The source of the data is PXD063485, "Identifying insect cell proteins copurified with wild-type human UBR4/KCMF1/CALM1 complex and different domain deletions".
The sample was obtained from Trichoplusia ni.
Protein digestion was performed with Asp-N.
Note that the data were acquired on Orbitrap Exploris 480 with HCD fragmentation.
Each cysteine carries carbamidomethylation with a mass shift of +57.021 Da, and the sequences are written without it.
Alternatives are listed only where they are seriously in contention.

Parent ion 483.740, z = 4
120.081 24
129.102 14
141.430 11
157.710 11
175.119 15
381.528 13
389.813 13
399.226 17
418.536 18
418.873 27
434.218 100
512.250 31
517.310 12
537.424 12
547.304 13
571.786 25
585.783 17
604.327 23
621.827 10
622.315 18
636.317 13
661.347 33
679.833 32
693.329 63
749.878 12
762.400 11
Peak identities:
y1 +R 175.119
y3 +CV 434.218
y4 +I 547.304
y5 +G 604.327
y6 +G 661.347
y7 +T 762.400
b8²⁺ 512.250
b9²⁺ +F 585.783
b10²⁺ +T 636.317
b12²⁺ +GG 693.329
b13²⁺ +I 749.878
imm. F 120.081
Ranking: {"DQRCRHLGFTGGICVR": "90%"}
Formula: C79H130N30O23S2; Calculated monoisotopic mass: 1930.9367 Da; Matched intensity: 61%; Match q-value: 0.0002; Protein match: Tenascin-like isoform X1 (LOC113507201, A0A7E5WYC5); Taxon: Trichoplusia ni; Order not fixed by the main ion series: D1-G8, C14-V15